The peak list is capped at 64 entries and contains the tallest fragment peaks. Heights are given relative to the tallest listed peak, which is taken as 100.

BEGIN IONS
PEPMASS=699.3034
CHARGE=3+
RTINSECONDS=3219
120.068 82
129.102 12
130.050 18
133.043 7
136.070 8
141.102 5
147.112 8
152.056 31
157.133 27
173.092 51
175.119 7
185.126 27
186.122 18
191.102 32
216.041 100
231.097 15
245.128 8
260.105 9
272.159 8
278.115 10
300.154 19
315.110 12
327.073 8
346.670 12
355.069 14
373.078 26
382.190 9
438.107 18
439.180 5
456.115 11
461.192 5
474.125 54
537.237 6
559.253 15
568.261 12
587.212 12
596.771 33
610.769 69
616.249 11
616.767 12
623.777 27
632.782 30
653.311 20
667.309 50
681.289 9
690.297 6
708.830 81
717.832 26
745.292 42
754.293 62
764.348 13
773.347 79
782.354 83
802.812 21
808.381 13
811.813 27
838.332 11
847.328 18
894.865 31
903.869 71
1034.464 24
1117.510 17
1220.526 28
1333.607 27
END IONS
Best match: IADPEHDHTGFLTEY[Phospho]VAT - 90%; or IADPEHDHTGFLT[Phospho]EYVAT - 10%
The peaks do not settle the modification site.
Modified residues: phosphorylation on Y15
Molecular formula: C90H131N22O34P
Calculated mass: 2094.8936 Da
Matched intensity: 58%
Protein: Mitogen-activated protein kinase 3 (MAPK3, P27361)
Residues: 190-207
Protein's organism: Homo sapiens
Termini: one end was not made by the enzyme
Peak identities, taking the likeliest candidate: 157.133 (a(2)) | 173.092 (y(2)-H2O) | 185.126 (b(2)) | 191.102 (y(2)) | 216.041 (imm Y(ph)) | 231.097 (int. TE) | 272.159 (a(3)) | 300.154 (b(3)) | 355.069 (int. EY[Phospho]-H2O) | 373.078 (int. EY[Phospho]) | 456.115 (int. TEY[Phospho]-H2O) | 474.125 (int. TEY[Phospho]) | 537.237 (b(10)++) | 587.212 (int. LTEY[Phospho]) | 610.769 (b(11)++) | 616.249 (int. PEHDH) | 667.309 (b(12)++) | 708.830 (b(13)-H2O++) | 717.832 (b(13)++) | 773.347 (b(14)-H2O++) | 782.354 (b(14)++) | 894.865 (b(15)-H2O++) | 903.869 (b(15)++) | 1220.526 (b(11)) | 1333.607 (b(12))

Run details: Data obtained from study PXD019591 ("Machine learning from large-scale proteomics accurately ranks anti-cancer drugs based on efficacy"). The material is from Homo sapiens. Experimental condition: material: cancer cell line. Digestion of the proteins employed trypsin. The instrument was Q Exactive Plus.